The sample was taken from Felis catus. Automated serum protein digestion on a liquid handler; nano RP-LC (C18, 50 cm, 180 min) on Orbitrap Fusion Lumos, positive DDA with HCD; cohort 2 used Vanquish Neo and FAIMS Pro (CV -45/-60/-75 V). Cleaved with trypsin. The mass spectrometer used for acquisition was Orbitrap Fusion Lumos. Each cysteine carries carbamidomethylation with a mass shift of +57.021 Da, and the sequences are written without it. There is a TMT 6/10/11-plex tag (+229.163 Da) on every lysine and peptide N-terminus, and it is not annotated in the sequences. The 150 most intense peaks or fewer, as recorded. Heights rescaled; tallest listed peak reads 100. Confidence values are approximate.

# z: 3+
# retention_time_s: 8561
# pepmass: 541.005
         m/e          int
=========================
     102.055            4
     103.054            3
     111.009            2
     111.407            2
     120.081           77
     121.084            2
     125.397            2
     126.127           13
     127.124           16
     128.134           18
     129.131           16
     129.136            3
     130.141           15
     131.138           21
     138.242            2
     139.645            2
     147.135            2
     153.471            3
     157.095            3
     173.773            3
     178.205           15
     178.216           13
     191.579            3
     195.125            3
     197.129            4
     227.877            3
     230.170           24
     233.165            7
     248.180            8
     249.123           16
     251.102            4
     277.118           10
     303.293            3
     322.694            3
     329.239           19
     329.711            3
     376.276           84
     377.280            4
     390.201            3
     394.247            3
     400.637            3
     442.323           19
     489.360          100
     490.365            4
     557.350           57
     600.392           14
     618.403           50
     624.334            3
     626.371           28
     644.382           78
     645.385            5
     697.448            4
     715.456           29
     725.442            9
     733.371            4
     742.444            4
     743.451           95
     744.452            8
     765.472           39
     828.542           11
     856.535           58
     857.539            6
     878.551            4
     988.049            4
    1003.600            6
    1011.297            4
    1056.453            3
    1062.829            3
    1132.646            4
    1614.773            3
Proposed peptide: VLN[+0.9840]SVLFELK
Reliability: 99%
Modified residues: deamidation on N3 | Formula: C71[13C]8H131N13[15N]2O20 | Monoisotopic mass: 1619.9904 Da | Intensity explained: 88% | Cleavages seen: 9 of 9 | Order not fixed by the main ion series: none
Fragment annotation: imm. E (102.055) | imm. F (120.081) | imm. F iso1 (121.084) | reporter ion (126.127) | reporter ion (127.124) | reporter ion (128.134) | reporter ion (129.131) | reporter ion (129.136) | reporter ion (130.141) | reporter ion (131.138) | whole tag (230.170) | internal-FE-CO (249.123) | internal-FE (277.118) | b1+ (329.239) | y1+ (376.276) | y1+ iso1 (377.280) | internal-LFE (390.201) | b2+ (442.323) | y2+ (489.360) | y2+ iso1 (490.365) | b3+ (557.350) | y3-H2O+ (600.392) | y3+ (618.403) | b4-H2O+ (626.371) | b4+ (644.382) | b4+ iso1 (645.385) | a5+ (715.456) | b5-H2O+ (725.442) | b5+ (743.451) | b5+ iso1 (744.452) | y4+ (765.472) | a6+ (828.542) | b6+ (856.535) | b6+ iso1 (857.539) | y5+ (878.551) | b7+ (1003.600) | b8+ (1132.646)